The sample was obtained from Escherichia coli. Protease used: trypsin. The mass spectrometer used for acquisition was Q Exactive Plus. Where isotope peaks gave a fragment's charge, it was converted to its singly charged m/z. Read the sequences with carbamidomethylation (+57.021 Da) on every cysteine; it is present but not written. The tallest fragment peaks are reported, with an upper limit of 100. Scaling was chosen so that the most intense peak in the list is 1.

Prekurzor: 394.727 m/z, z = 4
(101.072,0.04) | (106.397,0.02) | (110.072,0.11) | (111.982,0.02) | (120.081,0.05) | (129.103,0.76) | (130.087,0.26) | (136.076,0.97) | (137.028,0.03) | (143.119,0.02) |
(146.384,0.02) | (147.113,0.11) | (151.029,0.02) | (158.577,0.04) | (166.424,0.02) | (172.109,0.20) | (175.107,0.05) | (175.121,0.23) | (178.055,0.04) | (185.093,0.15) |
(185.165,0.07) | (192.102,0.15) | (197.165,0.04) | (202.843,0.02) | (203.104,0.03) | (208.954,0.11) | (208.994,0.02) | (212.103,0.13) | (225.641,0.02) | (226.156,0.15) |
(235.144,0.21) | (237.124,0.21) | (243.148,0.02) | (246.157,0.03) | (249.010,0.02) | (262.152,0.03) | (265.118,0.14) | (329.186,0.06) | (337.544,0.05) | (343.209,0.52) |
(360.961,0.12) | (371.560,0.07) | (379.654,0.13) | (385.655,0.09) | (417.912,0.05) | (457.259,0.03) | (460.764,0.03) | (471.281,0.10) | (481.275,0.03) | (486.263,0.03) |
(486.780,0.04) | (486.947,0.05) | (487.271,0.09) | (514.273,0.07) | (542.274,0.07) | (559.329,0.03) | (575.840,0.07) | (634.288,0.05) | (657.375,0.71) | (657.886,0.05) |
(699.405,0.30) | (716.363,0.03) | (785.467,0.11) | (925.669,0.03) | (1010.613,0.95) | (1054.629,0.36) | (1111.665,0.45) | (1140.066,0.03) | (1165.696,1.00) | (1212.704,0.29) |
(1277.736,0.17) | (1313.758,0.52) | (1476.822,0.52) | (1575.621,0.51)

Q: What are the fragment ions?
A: y1 (175.121); y6 (657.375); y6(2+) (329.186); y7 (785.467); y9 (1010.613); y9(3+) (337.544); y10 (1111.665); y11 (1212.704); y12 (1313.758); y13 (1476.822); a2 (235.144); TT-CO internal (175.107); TT-H2O internal (185.093); TT internal (203.104); PN internal (212.103); PK internal (226.156); YT-CO internal (237.124); YT internal (265.118); imm(Y) (136.076)

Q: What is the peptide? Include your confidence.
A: VYTTTPKKPNSALR (prob. 99%)

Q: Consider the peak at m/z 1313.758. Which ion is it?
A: For m/z 1313.758, the assignment is y12: the last 12 residues (TTTPKKPNSALR), charge 1+.

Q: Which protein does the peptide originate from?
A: Small ribosomal subunit protein uS12 (rpsL, P0A7S5), residues 37 to 50.

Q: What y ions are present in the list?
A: y1, y6, y7, y9, y10, y11, y12 and y13.

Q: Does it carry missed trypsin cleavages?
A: Missed cleavage count: 1; located after K7.